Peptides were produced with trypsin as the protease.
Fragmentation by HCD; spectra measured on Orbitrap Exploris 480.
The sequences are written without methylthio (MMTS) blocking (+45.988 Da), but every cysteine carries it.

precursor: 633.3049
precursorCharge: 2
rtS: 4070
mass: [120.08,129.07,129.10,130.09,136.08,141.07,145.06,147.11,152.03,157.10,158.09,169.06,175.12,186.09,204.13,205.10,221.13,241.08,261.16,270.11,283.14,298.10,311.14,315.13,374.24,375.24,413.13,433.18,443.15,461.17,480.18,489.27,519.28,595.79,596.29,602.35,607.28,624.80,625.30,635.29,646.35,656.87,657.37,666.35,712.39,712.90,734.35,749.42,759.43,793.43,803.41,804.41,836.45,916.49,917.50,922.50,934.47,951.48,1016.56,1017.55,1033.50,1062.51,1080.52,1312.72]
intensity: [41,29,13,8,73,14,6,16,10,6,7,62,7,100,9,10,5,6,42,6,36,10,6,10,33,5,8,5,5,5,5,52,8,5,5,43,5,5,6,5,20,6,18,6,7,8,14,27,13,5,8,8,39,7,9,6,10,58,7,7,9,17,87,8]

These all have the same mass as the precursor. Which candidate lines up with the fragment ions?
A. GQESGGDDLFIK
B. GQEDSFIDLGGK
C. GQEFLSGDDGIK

Choice B (GQEDSFIDLGGK).

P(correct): 0.99
Peak labels:
mz,ion
147.11,y1
204.13,y2
261.16,y3
374.24,y4
489.27,y5
602.35,y6
749.42,y7
836.45,y8
951.48,y9
1080.52,y10
186.09,b2
315.13,b3
129.10,y1-H2O
130.09,y1-NH3
1062.51,y10-H2O
595.79,y11-H2O++
169.06,b2-NH3
298.10,b3-NH3
413.13,b4-NH3
158.09,a2
120.08,F immonium
596.29,y11-H2O++ 13C